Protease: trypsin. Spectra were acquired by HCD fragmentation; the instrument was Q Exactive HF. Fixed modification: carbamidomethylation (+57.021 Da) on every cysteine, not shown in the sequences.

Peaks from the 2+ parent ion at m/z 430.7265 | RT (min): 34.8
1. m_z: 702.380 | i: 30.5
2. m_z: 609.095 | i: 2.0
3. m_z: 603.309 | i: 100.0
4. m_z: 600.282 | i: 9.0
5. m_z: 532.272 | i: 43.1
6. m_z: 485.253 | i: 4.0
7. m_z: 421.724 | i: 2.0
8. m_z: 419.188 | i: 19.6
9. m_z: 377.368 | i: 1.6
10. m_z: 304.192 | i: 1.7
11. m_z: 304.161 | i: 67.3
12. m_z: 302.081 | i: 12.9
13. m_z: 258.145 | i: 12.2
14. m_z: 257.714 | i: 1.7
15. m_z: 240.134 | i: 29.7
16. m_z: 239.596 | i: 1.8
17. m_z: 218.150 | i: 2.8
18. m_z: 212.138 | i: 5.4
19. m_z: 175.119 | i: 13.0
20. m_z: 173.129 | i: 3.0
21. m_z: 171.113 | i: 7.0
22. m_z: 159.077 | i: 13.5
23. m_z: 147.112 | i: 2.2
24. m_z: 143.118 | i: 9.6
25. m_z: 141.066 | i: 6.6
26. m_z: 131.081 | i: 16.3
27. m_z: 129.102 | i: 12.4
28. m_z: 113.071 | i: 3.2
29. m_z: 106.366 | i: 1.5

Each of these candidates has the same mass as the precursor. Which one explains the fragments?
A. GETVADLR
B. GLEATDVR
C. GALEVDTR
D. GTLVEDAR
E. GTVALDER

Result: E, GTVALDER.

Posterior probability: 99%
Annotation: 175.119 [y1]; 304.161 [y2]; 419.188 [y3]; 532.272 [y4]; 603.309 [y5]; 702.380 [y6]; 159.077 [b2]; 258.145 [b3]; 141.066 [b2-H2O]; 240.134 [b3-H2O]; 131.081 [a2]; 421.724 [parent-H2O++]; 143.118 [internal-VA-CO]; 171.113 [internal-VA]